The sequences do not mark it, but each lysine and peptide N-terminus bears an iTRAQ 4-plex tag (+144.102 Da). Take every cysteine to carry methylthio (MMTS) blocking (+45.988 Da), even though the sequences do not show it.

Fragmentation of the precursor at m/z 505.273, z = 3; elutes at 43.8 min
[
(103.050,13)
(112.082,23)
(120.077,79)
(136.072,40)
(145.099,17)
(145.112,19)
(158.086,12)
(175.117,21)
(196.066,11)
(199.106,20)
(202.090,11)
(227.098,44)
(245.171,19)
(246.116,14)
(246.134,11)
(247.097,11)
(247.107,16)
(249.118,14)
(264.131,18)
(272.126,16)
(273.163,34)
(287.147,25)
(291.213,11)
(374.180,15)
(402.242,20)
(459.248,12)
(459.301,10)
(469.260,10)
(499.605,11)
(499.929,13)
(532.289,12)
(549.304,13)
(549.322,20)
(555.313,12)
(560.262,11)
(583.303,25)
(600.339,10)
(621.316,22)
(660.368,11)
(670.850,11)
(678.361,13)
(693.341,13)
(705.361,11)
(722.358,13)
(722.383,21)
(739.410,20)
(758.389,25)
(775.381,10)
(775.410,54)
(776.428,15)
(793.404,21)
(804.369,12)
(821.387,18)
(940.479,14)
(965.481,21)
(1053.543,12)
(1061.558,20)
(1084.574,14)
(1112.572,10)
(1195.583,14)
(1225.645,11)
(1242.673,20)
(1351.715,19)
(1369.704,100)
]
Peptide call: QYFRPEFLNR
Confidence in the match: almost certain
Modified residues: only the fixed ones; Molecular formula: C68[13C]3H104N19[15N]O17; Theoretical neutral mass: 1512.7959 Da; Matched intensity: 33%; Backbone bonds with an ion: 8 of 9; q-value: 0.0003; Measured neutral mass: 1512.797 Da; Order not fixed by the main ion series: Y2-F3
Ions assigned:
775.41 → y6
273.16 → b1
583.30 → b3
758.39 → y6-NH3
621.32 → y9(2+)
722.38 → b4-NH3
965.48 → b6
175.12 → y1
402.24 → y3
549.32 → y4
739.41 → b4
1061.56 → y8-NH3
245.17 → a1
1084.57 → a7
678.36 → y5
532.29 → y4-NH3
555.31 → a3
499.61 → precursor-NH3(3+)
1225.65 → b8
1112.57 → b7

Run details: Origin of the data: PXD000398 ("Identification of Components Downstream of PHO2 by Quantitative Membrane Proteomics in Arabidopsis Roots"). Origin (species): Arabidopsis thaliana. Sample details: material: root; fraction: SCX fraction 48. Enzyme: trypsin. Data were collected on TripleTOF 5600.